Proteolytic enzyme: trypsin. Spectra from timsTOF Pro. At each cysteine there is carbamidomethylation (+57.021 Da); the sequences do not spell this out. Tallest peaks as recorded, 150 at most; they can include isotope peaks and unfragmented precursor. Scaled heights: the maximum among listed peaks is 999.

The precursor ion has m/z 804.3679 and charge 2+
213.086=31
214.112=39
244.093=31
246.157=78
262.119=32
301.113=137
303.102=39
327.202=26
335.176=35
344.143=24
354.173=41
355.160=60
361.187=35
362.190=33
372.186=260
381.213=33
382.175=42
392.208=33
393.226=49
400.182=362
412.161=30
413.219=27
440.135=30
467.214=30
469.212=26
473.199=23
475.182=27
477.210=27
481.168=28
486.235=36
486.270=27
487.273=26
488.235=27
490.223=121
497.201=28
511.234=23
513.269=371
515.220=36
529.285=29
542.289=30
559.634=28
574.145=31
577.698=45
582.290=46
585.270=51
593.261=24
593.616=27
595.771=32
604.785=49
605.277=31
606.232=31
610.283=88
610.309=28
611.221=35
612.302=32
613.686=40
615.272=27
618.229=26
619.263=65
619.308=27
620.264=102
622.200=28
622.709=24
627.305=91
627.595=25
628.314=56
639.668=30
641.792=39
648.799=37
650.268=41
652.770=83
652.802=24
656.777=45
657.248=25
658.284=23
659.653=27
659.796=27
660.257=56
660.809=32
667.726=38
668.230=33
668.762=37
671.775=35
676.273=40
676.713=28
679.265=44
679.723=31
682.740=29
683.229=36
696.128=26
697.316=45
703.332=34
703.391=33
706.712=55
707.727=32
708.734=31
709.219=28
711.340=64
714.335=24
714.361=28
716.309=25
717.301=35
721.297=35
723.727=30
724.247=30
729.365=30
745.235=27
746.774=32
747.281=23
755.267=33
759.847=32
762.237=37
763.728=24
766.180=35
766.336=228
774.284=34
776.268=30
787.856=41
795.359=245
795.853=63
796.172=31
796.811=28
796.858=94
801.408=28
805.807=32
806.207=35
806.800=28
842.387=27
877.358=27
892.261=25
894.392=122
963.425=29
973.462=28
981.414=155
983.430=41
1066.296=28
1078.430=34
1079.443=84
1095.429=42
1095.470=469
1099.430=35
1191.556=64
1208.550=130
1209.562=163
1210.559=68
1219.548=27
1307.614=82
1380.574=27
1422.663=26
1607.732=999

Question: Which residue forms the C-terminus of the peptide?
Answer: Alanine, A.

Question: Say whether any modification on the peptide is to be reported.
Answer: No modification to report.

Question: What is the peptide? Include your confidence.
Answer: GENVINSQFEEDRA 0.99

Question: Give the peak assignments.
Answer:
  1607.732 parent
  1095.470 y9
  513.269 b5
  400.182 b4
  372.186 a4
  795.359 parent-H2O++
  766.336 y6
  1209.562 y10 isotope
  981.414 y8
  301.113 b3
  1208.550 y10
  894.392 y7
  490.223 y4
  627.305 b6
  610.283 b6-NH3
  1307.614 y11
  246.157 y2
  1210.559 y10 2nd isotope
  619.263 y5
  711.340 y12++
  628.314 b6 isotope
  604.785 y10++
  697.316 b7-NH3
  382.175 b4-H2O
  361.187 y3
  1078.430 y9-NH3
  595.771 y10-H2O++
  759.847 b13++
  244.093 internal EN
  963.425 y8-H2O
  477.210 internal NSQF
  842.387 b8
  877.358 y7-NH3
  327.202 internal NVI
  714.335 b7
  473.199 y4-NH3

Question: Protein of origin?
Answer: Large ribosomal subunit protein bL9 (rplI, B8GVN4), residues 157 to 170.

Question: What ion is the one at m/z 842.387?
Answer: The peak at m/z 842.387 belongs to b8, i.e. the first 8 residues (GENVINSQ), charge 1+.

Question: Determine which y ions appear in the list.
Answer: y2, y3, y4, y5, y6, y7, y8, y9, y10, y11 and y12.

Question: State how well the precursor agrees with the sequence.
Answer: Theoretical m/z 804.3684; mass error -0.7 ppm.